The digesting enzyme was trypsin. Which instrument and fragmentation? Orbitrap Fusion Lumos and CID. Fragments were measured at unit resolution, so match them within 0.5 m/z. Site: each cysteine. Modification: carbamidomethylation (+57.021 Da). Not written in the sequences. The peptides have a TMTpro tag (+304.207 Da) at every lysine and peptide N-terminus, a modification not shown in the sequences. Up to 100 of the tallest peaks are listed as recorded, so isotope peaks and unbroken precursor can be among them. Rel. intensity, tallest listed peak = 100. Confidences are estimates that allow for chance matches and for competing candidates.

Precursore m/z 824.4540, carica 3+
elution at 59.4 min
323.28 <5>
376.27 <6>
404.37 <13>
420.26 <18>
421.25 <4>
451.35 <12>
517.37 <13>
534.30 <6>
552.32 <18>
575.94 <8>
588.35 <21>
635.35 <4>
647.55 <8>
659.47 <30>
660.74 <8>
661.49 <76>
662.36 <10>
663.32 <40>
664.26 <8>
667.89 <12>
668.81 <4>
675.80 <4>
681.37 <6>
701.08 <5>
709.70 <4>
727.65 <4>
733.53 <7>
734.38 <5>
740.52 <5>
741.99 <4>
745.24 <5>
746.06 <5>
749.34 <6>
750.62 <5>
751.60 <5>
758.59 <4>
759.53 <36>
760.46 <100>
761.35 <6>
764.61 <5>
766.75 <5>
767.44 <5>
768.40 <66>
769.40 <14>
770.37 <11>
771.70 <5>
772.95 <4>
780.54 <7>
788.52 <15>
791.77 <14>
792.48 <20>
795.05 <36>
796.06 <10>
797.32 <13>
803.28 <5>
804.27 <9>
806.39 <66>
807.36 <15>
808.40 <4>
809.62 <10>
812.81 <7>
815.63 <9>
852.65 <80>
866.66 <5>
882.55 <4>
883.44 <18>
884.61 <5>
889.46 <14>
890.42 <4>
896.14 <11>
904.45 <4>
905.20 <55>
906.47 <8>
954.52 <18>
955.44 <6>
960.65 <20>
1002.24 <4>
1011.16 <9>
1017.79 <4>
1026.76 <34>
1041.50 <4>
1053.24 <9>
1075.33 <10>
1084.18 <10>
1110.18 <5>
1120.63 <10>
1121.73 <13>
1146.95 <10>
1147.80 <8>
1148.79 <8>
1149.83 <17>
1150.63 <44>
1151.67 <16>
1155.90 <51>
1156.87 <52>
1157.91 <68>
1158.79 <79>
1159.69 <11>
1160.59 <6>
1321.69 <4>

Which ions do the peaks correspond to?
* 451.35 = y1
* 552.32 = y2
* 681.37 = y3
* 768.40 = y4
* 883.44 = y5
* 954.52 = y6
* 1150.63 = y8
* 575.94 = y8²⁺
* 905.20 = y11²⁺
* 1026.76 = y13²⁺
* 420.26 = b1
* 534.30 = b2
* 663.32 = b3
* 760.46 = b4
* 889.46 = b5
* 1321.69 = b6
* 661.49 = b6²⁺
* 759.53 = b8²⁺
* 795.05 = b9²⁺
* 852.65 = b10²⁺
* 1011.16 = b13²⁺
* 635.35 = a3
* 896.14 = b11²⁺ or y11-H2O²⁺
* 960.65 = b12²⁺ or y12-H2O²⁺
* 421.25 = b1 M+1
* 664.26 = b3 M+1
* 761.35 = b4 M+1
* 769.40 = y4 M+1
* 884.61 = y5 M+1
* 890.42 = b5 M+1
* 955.44 = y6 M+1
* 1151.67 = y8 M+1

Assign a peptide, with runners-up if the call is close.
DNEPEKPVADSETK (prob. 0.99)

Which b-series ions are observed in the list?
b1, b2, b3, b4, b5, b6, b8, b9, b10 and b13.

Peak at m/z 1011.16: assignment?
The peak at m/z 1011.16 is the ion b13²⁺, which here means the first 13 residues (DNEPEKPVADSET), charge 2+.